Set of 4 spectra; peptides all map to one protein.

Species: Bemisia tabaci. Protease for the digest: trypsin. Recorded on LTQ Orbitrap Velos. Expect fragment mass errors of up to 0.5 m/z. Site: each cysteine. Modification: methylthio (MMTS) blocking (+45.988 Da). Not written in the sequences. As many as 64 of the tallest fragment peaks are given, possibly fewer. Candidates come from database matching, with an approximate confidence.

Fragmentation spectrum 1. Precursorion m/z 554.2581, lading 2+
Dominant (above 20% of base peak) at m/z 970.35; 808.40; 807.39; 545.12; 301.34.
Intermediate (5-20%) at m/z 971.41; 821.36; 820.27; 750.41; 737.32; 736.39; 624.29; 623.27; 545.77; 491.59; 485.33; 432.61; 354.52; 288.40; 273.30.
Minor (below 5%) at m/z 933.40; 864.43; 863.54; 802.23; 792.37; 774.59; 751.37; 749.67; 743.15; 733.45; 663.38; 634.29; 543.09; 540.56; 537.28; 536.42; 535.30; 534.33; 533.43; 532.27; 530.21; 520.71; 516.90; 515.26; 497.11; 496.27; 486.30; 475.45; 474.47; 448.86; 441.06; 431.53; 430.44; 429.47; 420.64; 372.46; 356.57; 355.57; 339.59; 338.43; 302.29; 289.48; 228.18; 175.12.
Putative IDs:
* HYAICGEIR [0.99]
Fragment assignments: 175.12 is y1, 273.30 is a2, 288.40 is y2, 301.34 is b2, 474.47 is y4, 475.45 is y4+i, 485.33 is b4, 486.30 is b4+i, 545.12 is precursor-H2O²⁺, 623.27 is y5, 624.29 is y5+i, 634.29 is b5, 736.39 is y6, 737.32 is y6+i, 792.37 is a7, 807.39 is y7, 808.40 is y7+i, 820.27 is b7, 821.36 is b7+i, 970.35 is y8, 971.41 is y8+i

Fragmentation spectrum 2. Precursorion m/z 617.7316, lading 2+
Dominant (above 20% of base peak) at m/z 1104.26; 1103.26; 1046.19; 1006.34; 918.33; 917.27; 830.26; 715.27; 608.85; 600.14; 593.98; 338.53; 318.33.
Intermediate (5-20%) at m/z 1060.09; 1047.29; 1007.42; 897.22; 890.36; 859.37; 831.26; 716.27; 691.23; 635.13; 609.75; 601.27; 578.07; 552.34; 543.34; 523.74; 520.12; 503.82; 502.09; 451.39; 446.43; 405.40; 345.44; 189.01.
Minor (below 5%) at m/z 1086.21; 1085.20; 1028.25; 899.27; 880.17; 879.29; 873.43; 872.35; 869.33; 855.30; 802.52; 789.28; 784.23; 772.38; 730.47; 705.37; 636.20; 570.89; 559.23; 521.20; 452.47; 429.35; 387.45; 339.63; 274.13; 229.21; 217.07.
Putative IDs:
* MGESDDCIYR [0.99]
Fragment assignments: 189.01 is b2, 451.39 is y3, 452.47 is y3+i, 502.09 is b5-H2O, 520.12 is b5, 521.20 is b5+i, 523.74 is y8²⁺, 543.34 is y9-H2O²⁺, 552.34 is y9²⁺, 600.14 is y4, 601.27 is y4+i, 608.85 is precursor-H2O²⁺, 635.13 is b6, 636.20 is b6+i, 715.27 is y5, 716.27 is y5+i, 784.23 is b7, 830.26 is y6, 831.26 is y6+i, 879.29 is b8-H2O, 880.17 is b8-H2O+i, 897.22 is b8, 899.27 is y7-H2O, 917.27 is y7, 918.33 is y7+i, 1028.25 is y8-H2O, 1046.19 is y8, 1047.29 is y8+i, 1060.09 is b9, 1085.20 is y9-H2O, 1086.21 is y9-H2O+i, 1103.26 is y9, 1104.26 is y9+i

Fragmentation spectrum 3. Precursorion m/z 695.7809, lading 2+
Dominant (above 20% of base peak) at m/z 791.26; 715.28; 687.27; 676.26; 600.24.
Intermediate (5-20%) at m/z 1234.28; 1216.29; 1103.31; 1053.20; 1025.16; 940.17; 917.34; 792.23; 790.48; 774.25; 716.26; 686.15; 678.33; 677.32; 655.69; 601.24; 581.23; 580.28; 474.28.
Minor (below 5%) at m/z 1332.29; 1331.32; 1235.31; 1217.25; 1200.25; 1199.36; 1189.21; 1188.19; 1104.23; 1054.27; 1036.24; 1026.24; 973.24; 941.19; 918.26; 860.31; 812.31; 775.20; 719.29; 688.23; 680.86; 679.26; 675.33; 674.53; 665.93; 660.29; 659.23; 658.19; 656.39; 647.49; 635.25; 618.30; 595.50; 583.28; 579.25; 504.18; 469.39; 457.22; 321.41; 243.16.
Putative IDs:
* RMGESDDCIYR [0.99]
Fragment assignments: 457.22 is b4-NH3, 474.28 is b4, 583.28 is y4-NH3, 600.24 is y4, 601.24 is y4+i, 658.19 is b6-H2O, 659.23 is b6-NH3, 676.26 is b6, 677.32 is b6+i, 715.28 is y5, 716.26 is y5+i, 774.25 is b7-NH3, 775.20 is b7-NH3+i, 791.26 is b7, 792.23 is b7+i, 812.31 is y6-H2O, 917.34 is y7, 918.26 is y7+i, 940.17 is b8, 941.19 is b8+i, 1036.24 is b9-NH3, 1053.20 is b9, 1054.27 is b9+i, 1103.31 is y9, 1104.23 is y9+i, 1199.36 is b10-NH3, 1200.25 is b10-NH3+i, 1216.29 is b10, 1217.25 is b10+i, 1234.28 is y10, 1235.31 is y10+i

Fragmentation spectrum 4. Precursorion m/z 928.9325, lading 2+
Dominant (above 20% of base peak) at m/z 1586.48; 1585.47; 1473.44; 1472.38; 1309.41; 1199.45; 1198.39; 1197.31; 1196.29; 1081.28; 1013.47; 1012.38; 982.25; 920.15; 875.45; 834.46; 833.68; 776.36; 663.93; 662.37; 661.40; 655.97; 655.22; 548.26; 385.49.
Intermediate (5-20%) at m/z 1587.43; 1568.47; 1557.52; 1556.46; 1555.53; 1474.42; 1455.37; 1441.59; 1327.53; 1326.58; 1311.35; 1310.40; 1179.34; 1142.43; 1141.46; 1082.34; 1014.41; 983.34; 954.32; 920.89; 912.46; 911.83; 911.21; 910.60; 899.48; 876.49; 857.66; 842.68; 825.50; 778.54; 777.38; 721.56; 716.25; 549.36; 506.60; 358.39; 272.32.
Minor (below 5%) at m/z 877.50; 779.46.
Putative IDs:
* [+42.0106]-MQNDQGEHVDLYIPR [0.99]
Fragment assignments: 272.32 is y2, 506.60 is y8²⁺, 548.26 is y4, 549.36 is y4+i, 655.22 is b11²⁺, 661.40 is y5, 662.37 is y5+i, 663.93 is y11²⁺, 716.25 is b6, 721.56 is y12²⁺, 776.36 is y6, 777.38 is y6+i, 842.68 is y14²⁺, 875.45 is y7, 876.49 is y7+i, 920.15 is precursor-H2O²⁺, 954.32 is a8, 982.25 is b8, 983.34 is b8+i, 1012.38 is y8, 1013.47 is y8+i, 1081.28 is b9, 1082.34 is b9+i, 1141.46 is y9, 1142.43 is y9+i, 1179.34 is b10-NH3, 1196.29 is b10, 1197.31 is b10+i, 1198.39 is y10, 1199.45 is y10+i, 1309.41 is b11, 1310.40 is b11+i, 1326.58 is y11, 1327.53 is y11+i, 1441.59 is y12, 1455.37 is b12-NH3, 1472.38 is b12, 1473.44 is b12+i, 1555.53 is y13, 1556.46 is y13+i, 1568.47 is b13-NH3, 1585.47 is b13, 1586.48 is b13+i

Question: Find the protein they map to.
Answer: 40S ribosomal protein S21 (BEMITA_LOCUS2311, A0A9N9ZZ80).

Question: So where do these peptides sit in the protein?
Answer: MQNDQGEHVDLYIPR (1-15), HYAICGEIR (51-59), RMGESDDCIYR (60-70), MGESDDCIYR (61-70).

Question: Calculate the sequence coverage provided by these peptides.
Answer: Out of 79 residues, 35; that is 44%.